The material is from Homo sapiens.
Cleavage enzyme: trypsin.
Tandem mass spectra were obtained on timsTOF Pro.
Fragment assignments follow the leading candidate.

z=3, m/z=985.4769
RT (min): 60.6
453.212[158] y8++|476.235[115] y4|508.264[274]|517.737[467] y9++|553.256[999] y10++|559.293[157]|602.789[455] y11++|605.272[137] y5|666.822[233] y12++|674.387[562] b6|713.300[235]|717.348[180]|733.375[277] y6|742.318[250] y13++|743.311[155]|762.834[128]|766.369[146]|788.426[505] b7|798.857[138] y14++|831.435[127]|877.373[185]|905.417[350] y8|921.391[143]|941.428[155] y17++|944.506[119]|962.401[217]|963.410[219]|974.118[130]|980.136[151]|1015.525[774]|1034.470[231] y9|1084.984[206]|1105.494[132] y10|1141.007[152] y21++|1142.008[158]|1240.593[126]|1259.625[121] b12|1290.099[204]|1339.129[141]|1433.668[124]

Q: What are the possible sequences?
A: KTFPTVNPSTGEVIC[Trioxidation]QVAEGDKEDVDK, probability 85%

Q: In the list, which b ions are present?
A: b6, b7 and b12.